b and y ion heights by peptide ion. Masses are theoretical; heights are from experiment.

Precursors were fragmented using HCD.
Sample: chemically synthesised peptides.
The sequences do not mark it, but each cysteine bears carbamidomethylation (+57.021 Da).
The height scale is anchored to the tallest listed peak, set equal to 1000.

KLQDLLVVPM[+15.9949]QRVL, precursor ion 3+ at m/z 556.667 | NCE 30
[
	x=132.102 y=10 <y1>
	x=356.224 y=20 <b6 2+>
	x=380.213 y=1000 <y6 2+>
	x=387.271 y=10 <y3>
	x=405.758 y=30 <b7 2+>
	x=429.747 y=90 <y7 2+>
	x=485.272 y=20 <b4>
	x=515.330 y=60 <y4>
	x=598.356 y=120 <b5>
	x=662.365 y=60 <y5>
	x=711.440 y=410 <b6>
	x=759.418 y=1000 <y6>
	x=810.508 y=650 <b7>
	x=858.487 y=70 <y7>
	x=909.577 y=160 <b8>
	x=957.555 y=20 <y8>
]

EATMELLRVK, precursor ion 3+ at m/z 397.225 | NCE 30
[
	x=147.113 y=210 <y1>
	x=201.087 y=50 <b2>
	x=246.181 y=100 <y2>
	x=258.187 y=80 <y4 2+>
	x=314.729 y=300 <y5 2+>
	x=379.250 y=440 <y6 2+>
	x=402.282 y=290 <y3>
	x=444.770 y=820 <y7 2+>
	x=495.294 y=440 <y8 2+>
	x=515.366 y=710 <y4>
	x=530.813 y=60 <y9 2+>
	x=628.450 y=800 <y5>
	x=757.493 y=1000 <y6>
	x=888.534 y=120 <y7>
]

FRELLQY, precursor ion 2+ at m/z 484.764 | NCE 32
[
	x=182.081 y=660 <y1>
	x=273.655 y=20 <b4 2+>
	x=304.177 y=60 <b2>
	x=310.140 y=30 <y2>
	x=330.197 y=30 <b5 2+>
	x=433.219 y=200 <b3>
	x=546.303 y=830 <b4>
	x=659.388 y=1000 <b5>
	x=787.446 y=510 <b6>
]

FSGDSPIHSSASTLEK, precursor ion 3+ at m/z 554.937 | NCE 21
[
	x=235.108 y=290 <b2>
	x=407.156 y=30 <b4>
	x=421.196 y=20 <b8 2+>
	x=480.243 y=30 <y9 2+>
	x=585.312 y=50 <y11 2+>
	x=628.828 y=130 <y12 2+>
	x=686.341 y=50 <y13 2+>
	x=714.852 y=1000 <y14 2+>
	x=758.368 y=560 <y15 2+>
	x=822.420 y=20 <y8>
]

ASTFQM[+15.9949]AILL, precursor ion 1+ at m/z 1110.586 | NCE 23
[
	x=535.251 y=40 <b5>
	x=576.343 y=60 <y5>
	x=682.286 y=140 <b6>
	x=704.401 y=70 <y6>
	x=753.324 y=370 <b7>
	x=851.470 y=20 <y7>
	x=866.408 y=1000 <b8>
	x=952.517 y=10 <y8>
	x=979.492 y=710 <b9>
]